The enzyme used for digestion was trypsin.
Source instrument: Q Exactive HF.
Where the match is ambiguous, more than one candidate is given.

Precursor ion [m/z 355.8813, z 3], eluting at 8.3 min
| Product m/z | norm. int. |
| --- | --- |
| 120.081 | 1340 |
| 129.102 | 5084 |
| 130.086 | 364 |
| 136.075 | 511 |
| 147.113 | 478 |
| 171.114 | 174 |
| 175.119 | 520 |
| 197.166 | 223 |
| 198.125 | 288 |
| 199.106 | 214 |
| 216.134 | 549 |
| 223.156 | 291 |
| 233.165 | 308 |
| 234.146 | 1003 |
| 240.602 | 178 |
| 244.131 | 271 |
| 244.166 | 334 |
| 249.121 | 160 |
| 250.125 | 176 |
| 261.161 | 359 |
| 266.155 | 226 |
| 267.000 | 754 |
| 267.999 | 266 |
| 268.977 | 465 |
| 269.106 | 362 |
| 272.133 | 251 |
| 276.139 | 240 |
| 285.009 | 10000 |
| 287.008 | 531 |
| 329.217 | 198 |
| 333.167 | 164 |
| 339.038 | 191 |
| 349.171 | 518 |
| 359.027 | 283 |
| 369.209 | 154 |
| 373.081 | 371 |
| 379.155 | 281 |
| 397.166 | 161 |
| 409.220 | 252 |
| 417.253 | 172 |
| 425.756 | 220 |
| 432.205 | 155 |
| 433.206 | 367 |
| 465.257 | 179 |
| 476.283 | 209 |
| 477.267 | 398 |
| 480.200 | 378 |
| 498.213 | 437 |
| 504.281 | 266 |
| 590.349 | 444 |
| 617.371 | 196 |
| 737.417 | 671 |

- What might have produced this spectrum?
  #1 SKIFLKDSK (very strong)

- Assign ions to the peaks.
  120.081  immonium F
129.102  y1-H2O
130.086  y1-NH3
147.113  y1
198.125  b2-H2O
199.106  b2-NH3
216.134  b2
234.146  y2
329.217  b3
349.171  y3
369.209  y6^2
425.756  y7^2
476.283  b4
477.267  y4
504.281  FLKD internal
590.349  y5
737.417  y6